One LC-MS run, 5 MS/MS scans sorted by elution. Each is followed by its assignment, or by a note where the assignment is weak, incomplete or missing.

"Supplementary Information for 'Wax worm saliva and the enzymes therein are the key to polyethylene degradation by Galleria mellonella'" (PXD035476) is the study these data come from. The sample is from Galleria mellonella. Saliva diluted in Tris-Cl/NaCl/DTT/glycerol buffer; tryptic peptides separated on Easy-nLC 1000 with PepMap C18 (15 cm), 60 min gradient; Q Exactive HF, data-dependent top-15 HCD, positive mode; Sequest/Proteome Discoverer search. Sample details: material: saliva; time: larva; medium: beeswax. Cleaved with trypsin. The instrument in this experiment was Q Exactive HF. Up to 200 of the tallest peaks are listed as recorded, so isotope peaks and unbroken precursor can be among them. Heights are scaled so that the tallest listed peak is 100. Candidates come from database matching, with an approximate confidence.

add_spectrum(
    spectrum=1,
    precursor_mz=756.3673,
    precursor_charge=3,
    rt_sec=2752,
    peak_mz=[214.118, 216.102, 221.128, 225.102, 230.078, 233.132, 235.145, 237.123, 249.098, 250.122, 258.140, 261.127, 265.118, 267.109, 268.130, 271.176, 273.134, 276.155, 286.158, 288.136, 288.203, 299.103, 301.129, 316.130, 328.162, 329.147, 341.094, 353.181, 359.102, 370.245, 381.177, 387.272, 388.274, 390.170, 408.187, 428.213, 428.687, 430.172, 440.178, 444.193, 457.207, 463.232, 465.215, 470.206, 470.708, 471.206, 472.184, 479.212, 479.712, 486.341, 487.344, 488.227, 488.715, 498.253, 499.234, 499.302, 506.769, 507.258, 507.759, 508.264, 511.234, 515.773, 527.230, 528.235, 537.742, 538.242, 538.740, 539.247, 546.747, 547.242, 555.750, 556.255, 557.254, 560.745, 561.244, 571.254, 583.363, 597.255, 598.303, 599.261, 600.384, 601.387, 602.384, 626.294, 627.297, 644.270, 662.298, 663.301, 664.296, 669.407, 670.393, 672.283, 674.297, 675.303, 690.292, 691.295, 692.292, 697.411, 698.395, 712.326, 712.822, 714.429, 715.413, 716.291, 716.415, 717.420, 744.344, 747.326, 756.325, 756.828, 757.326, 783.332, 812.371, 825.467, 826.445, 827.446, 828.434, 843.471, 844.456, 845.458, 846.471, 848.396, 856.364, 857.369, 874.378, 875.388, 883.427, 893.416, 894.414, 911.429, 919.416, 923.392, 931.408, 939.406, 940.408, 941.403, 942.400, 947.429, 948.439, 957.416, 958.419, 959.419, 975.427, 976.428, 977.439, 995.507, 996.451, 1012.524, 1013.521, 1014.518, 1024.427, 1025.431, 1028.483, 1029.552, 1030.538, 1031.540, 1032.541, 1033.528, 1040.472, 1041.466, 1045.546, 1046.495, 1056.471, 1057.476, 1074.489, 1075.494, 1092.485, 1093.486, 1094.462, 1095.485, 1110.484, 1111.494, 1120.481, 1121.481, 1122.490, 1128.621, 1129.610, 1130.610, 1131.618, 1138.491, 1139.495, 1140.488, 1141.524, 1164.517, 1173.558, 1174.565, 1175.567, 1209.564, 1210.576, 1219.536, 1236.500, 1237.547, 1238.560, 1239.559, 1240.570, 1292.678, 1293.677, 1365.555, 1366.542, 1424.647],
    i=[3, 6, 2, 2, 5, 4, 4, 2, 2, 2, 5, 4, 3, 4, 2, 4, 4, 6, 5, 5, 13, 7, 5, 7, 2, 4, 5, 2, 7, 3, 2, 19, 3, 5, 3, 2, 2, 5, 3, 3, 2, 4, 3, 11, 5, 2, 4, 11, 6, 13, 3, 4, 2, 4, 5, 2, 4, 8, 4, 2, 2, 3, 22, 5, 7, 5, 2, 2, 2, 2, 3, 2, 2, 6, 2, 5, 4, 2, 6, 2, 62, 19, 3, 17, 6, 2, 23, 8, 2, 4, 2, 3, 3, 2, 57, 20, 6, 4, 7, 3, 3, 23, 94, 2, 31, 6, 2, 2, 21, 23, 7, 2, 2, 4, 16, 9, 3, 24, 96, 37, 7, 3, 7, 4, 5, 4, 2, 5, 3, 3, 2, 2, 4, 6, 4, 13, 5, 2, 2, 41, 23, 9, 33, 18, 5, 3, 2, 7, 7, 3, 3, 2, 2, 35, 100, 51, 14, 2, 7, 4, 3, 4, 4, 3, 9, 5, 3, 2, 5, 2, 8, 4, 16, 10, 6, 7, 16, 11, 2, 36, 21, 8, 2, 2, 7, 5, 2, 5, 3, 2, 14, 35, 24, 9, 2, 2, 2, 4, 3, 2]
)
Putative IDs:
* M(ox)LEHYPSTYVWEN(deam)NVVIR, 98%
Chemical formula: C103H151N25O31S; Measured neutral mass: 2266.080 Da
Assigned peaks: 214.118 is internal-NV, 230.078 is internal-N(deam)N, 233.132 is a2, 237.123 is internal-TY-CO, 249.098 is internal-EH-H2O, 261.127 is b2, 265.118 is internal-TY, 267.109 is internal-EH, 271.176 is y2-NH3, 273.134 is internal-HY-CO, 286.158 is internal-VW, 288.136 is internal-WE-CO, 288.203 is y2, 301.129 is internal-HY, 316.130 is internal-WE, 329.147 is internal-N(deam)NV, 370.245 is y3-NH3, 387.272 is y3, 388.274 is y3 iso1, 390.170 is b3, 428.213 is internal-N(deam)NVV, 428.687 is b7-H2O^2, 430.172 is internal-EHY, 463.232 is b4-CH4SO, 479.212 is b8-H2O^2, 479.712 is b8-H2O^2 iso1, 486.341 is y4, 487.344 is y4 iso1, 499.234 is a4, 506.769 is y8-H2O^2, 507.258 is y8-NH3^2, 507.759 is y8-NH3^2 iso1, 508.264 is y8-NH3^2 iso2, 515.773 is y8^2, 527.230 is b4, 528.235 is b4 iso1, 560.745 is b9-H2O^2, 561.244 is b9-H2O^2 iso1, 583.363 is y5-NH3, 600.384 is y5, 601.387 is y5 iso1, 626.294 is b5-CH4SO, 627.297 is b5-CH4SO iso1, 662.298 is a5, 663.301 is a5 iso1, 672.283 is b5-H2O, 690.292 is b5, 691.295 is b5 iso1, 712.326 is b11^2, 712.822 is b11^2 iso1, 715.413 is y6, 716.415 is y6 iso1, 717.420 is y6 iso2, 826.445 is y7-H2O, 827.446 is y7-H2O iso1, 844.456 is y7, 845.458 is y7 iso1, 856.364 is b7-H2O, 857.369 is b7-H2O iso1, 874.378 is b7, 875.388 is b7 iso1, 911.429 is b8-CH4SO, 947.429 is a8, 948.439 is a8 iso1, 957.416 is b8-H2O, 958.419 is b8-H2O iso1, 959.419 is b8-H2O iso2, 975.427 is b8, 976.428 is b8 iso1, 977.439 is b8 iso2, 1012.524 is y8-H2O, 1013.521 is y8-H2O iso1, 1014.518 is y8-H2O iso2, 1030.538 is y8, 1031.540 is y8 iso1, 1032.541 is y8 iso2, 1074.489 is b9-CH4SO, 1075.494 is b9-CH4SO iso1, 1120.481 is b9-H2O, 1121.481 is b9-H2O iso1, 1122.490 is b9-H2O iso2, 1129.610 is y9, 1130.610 is y9 iso1, 1131.618 is y9 iso2, 1138.491 is b9, 1139.495 is b9 iso1, 1173.558 is b10-CH4SO, 1174.565 is b10-CH4SO iso1, 1175.567 is b10-CH4SO iso2, 1209.564 is a10, 1210.576 is a10 iso1, 1219.536 is b10-H2O, 1237.547 is b10, 1238.560 is b10 iso1, 1239.559 is b10 iso2, 1240.570 is b10 iso3, 1292.678 is y10, 1293.677 is y10 iso1

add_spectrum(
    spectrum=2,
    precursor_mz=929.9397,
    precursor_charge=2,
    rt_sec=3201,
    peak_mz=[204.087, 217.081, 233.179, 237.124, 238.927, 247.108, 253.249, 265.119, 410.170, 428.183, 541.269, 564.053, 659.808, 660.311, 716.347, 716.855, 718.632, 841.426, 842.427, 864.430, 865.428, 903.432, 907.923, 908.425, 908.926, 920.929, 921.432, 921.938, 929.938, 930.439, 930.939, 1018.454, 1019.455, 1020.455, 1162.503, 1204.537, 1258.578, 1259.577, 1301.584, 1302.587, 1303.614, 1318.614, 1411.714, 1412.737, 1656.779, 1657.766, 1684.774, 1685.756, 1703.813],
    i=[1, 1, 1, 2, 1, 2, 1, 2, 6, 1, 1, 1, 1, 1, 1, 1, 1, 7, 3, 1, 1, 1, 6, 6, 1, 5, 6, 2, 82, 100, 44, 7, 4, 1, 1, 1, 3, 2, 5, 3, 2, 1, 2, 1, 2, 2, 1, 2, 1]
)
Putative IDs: unassigned
Measured neutral mass: 1857.865 Da

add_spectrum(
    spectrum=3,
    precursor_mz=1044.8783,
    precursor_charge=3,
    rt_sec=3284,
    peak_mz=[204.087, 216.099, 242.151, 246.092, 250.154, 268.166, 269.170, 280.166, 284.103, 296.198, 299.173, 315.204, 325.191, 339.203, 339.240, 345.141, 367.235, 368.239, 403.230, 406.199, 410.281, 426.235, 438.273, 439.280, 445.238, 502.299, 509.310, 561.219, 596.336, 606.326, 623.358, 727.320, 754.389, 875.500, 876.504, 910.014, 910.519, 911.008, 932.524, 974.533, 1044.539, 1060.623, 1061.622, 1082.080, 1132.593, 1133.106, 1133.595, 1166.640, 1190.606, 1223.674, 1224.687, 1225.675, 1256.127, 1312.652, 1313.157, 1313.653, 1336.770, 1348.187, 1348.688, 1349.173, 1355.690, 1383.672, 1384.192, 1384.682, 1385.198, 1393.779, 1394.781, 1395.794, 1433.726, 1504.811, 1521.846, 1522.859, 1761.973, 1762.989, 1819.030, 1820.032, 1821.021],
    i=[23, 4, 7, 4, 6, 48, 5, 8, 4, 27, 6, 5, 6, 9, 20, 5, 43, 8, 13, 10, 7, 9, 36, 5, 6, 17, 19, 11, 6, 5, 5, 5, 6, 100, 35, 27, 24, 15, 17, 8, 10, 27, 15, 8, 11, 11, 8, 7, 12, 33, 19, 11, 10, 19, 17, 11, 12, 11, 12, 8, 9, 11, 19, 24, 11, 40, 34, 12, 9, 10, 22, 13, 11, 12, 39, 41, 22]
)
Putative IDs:
* APVVAANMDTTNEPSLQGLYK(cam)PYIVVER, 75%
Measured neutral mass: 3131.613 Da
Assigned peaks: 216.099 is internal-TN, 242.151 is internal-LQ, 246.092 is internal-NM, 250.154 is b3-H2O, 268.166 is b3, 269.170 is b3 iso1, 296.198 is internal-PVV, 299.173 is internal-LQG, 339.240 is a4, 345.141 is internal-TNE, 367.235 is b4, 368.239 is b4 iso1, 403.230 is y3, 426.235 is internal-PSLQ, 438.273 is b5, 439.280 is b5 iso1, 502.299 is y4, 509.310 is b6, 606.326 is b7-NH3, 623.358 is b7, 754.389 is b8, 875.500 is y7, 876.504 is y7 iso1, 910.014 is y15^2, 910.519 is y15^2 iso1, 974.533 is y16^2, 1060.623 is y8, 1061.622 is y8 iso1, 1082.080 is y18^2, 1132.593 is y19^2, 1223.674 is y9, 1224.687 is y9 iso1, 1312.652 is y22^2, 1313.157 is y22^2 iso1, 1313.653 is y22^2 iso2, 1336.770 is y10, 1348.187 is y23^2, 1348.688 is y23^2 iso1, 1383.672 is y24^2, 1393.779 is y11, 1394.781 is y11 iso1, 1395.794 is y11 iso2, 1504.811 is y12-NH3, 1521.846 is y12, 1522.859 is y12 iso1, 1819.030 is y15, 1820.032 is y15 iso1, 1821.021 is y15 iso2

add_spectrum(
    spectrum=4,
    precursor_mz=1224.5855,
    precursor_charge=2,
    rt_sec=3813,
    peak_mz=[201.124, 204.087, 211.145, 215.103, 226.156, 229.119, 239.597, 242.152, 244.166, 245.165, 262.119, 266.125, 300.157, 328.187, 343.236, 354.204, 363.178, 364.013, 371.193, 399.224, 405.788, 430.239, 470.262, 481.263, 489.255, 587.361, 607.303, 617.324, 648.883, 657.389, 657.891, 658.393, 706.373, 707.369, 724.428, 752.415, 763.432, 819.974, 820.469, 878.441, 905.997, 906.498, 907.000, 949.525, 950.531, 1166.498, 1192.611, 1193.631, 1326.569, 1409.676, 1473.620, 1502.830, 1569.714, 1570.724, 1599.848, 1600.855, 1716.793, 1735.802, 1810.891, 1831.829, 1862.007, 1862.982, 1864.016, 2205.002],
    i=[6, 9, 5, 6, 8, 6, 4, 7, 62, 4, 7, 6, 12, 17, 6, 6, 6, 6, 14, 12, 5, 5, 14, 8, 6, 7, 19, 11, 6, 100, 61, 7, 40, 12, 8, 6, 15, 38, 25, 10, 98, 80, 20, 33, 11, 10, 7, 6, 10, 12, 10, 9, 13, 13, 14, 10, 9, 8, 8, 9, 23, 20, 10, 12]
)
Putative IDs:
* VDLAAFNFC(cam)GC(cam)GWPQHMLVPK via the M+1 peak, 99%
Chemical formula: C111H163N29O28S3; Measured neutral mass: 2447.156 Da (M+1 peak)
Assigned peaks: 215.103 is b2, 226.156 is y2-H2O, 244.166 is y2, 300.157 is internal-DLA, 328.187 is b3, 343.236 is y3, 363.178 is internal-PQH, 371.193 is internal-DLAA, 399.224 is b4, 470.262 is b5, 587.361 is y5, 607.303 is internal-PQHML, 617.324 is b6, 706.373 is internal-PQHMLV, 724.428 is y6, 878.441 is b8, 949.525 is y8, 950.531 is y8 iso1, 1192.611 is y10, 1409.676 is y12, 1569.714 is y13, 1570.724 is y13 iso1, 1716.793 is y14

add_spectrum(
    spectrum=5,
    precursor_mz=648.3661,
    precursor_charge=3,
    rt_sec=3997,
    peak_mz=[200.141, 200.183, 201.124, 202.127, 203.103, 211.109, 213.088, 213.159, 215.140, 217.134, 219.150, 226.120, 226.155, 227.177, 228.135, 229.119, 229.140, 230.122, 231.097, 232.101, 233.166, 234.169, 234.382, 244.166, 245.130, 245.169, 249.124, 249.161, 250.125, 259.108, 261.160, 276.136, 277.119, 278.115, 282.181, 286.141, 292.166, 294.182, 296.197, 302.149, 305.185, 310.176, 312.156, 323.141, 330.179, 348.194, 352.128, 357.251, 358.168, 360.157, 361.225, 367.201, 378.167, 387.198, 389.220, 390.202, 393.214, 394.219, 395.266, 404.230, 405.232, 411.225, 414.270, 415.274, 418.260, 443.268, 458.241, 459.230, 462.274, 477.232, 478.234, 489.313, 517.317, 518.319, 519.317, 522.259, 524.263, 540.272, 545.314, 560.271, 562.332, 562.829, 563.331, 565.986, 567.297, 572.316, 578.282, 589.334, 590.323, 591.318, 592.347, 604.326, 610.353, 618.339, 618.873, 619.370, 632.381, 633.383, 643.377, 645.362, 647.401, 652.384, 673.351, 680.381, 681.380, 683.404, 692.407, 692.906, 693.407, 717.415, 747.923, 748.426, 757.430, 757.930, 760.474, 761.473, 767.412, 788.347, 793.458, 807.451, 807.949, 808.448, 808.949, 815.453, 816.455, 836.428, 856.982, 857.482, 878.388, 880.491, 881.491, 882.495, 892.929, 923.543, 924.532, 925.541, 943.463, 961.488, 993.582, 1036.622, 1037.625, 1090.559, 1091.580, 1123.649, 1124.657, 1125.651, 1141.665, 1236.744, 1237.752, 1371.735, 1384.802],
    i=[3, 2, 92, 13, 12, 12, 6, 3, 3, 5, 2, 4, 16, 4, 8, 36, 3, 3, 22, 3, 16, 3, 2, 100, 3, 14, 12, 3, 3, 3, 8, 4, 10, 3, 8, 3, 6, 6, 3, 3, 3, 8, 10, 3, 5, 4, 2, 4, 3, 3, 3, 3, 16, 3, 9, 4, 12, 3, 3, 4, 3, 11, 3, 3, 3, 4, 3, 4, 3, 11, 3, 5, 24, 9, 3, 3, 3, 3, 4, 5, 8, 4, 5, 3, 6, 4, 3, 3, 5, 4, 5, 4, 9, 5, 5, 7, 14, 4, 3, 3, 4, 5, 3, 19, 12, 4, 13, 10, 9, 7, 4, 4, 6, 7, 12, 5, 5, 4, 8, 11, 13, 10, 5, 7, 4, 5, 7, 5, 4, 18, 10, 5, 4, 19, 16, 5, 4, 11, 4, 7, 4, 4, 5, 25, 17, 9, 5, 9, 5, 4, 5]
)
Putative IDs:
* EVVTEFLSLYKAGFIPK via the M+2 peak, 99%
Chemical formula: C94H145N19O25; Measured neutral mass: 1942.076 Da (M+2 peak)
Assigned peaks: 200.141 is internal-KA, 201.124 is a2, 202.127 is a2 iso1, 203.103 is internal-TE-CO, 211.109 is b2-H2O, 213.088 is internal-TE-H2O, 226.155 is y2-H2O, 229.119 is b2, 230.122 is b2 iso1, 231.097 is internal-TE, 232.101 is internal-TE iso1, 233.166 is internal-FL-CO, 234.169 is internal-FL-CO iso1, 244.166 is y2, 245.169 is y2 iso1, 249.124 is internal-EF-CO, 250.125 is internal-EF-CO iso1, 259.108 is internal-EF-H2O, 261.160 is internal-FL, 276.136 is internal-AGF, 277.119 is internal-EF, 292.166 is internal-YK, 310.176 is b3-H2O, 348.194 is internal-FLS, 357.251 is y3, 360.157 is internal-TEF-H2O, 378.167 is internal-TEF, 389.220 is internal-AGFI, 390.202 is internal-EFL, 404.230 is internal-KAGF, 411.225 is b4-H2O, 462.274 is y8^2, 540.272 is b5-H2O, 562.332 is y10^2, 562.829 is y10^2 iso1, 563.331 is y10^2 iso2, 610.353 is y11-NH3^2, 618.873 is y11^2, 619.370 is y11^2 iso1, 632.381 is y6, 633.383 is y6 iso1, 683.404 is y12-H2O^2, 692.407 is y12^2, 692.906 is y12^2 iso1, 693.407 is y12^2 iso2, 747.923 is y13-H2O^2, 748.426 is y13-H2O^2 iso1, 760.474 is y7, 761.473 is y7 iso1, 807.451 is y14^2, 807.949 is y14^2 iso1, 808.448 is y14^2 iso2, 808.949 is y14^2 iso3, 856.982 is y15^2, 857.482 is y15^2 iso1, 923.543 is y8, 1036.622 is y9, 1037.625 is y9 iso1, 1123.649 is y10, 1124.657 is y10 iso1, 1125.651 is y10 iso2, 1236.744 is y11, 1237.752 is y11 iso1